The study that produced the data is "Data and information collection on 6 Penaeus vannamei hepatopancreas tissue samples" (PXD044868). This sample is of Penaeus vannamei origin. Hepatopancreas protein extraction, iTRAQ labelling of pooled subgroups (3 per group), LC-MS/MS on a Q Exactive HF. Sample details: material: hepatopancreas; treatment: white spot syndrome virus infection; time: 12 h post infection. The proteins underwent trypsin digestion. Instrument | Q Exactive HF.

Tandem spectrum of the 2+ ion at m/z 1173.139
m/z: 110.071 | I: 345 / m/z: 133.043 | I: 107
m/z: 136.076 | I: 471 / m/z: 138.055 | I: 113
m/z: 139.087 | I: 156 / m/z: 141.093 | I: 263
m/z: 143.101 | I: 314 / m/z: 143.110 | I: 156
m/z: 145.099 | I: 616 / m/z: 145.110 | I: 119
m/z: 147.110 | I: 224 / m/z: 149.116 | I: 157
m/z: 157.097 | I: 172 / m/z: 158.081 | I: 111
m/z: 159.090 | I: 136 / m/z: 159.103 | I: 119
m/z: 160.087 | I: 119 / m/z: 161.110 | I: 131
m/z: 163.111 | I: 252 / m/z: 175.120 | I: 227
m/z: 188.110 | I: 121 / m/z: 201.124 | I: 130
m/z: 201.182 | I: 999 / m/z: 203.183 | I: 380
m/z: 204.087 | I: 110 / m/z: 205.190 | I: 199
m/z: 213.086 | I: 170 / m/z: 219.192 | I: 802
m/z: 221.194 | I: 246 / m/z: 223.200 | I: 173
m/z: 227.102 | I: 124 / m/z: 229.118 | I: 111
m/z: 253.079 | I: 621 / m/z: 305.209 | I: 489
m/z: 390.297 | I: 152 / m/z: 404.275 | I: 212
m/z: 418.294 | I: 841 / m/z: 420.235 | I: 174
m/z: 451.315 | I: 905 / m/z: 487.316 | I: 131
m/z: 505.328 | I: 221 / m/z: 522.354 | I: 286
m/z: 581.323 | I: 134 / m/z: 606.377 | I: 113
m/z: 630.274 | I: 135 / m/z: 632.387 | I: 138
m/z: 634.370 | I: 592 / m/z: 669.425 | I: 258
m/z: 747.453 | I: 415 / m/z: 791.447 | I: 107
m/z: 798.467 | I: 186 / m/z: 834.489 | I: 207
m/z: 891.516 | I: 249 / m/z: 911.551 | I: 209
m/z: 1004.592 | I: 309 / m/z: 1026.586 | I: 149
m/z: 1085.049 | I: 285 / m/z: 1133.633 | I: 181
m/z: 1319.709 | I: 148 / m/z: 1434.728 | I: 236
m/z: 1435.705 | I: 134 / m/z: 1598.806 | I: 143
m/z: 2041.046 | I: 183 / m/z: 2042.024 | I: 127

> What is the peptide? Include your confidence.
[iTRAQ8plex]-LSEISGIEADDIEFAK[iTRAQ8plex]
How sure: secure

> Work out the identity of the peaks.
390.297 -> a1, 418.294 -> b1, 451.315 -> y1, 487.316 -> b2-H2O, 505.328 -> b2, 522.354 -> y2, 606.377 -> a3, 634.370 -> b3, 669.425 -> y3, 747.453 -> b4, 798.467 -> y4, 834.489 -> b5, 891.516 -> b6, 911.551 -> y5, 1004.592 -> b7, 1026.586 -> y6, 1133.633 -> b8, 1319.709 -> b10, 1434.728 -> b11, 1598.806 -> y12

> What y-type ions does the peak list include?
y1, y2, y3, y4, y5, y6 and y12.

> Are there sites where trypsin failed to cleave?
It has none.

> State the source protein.
Ubiquitin carboxyl-terminal hydrolase 47 C-terminal domain-containing protein (C7M84_015222, A0A3R7QGK9), residues 220 to 235.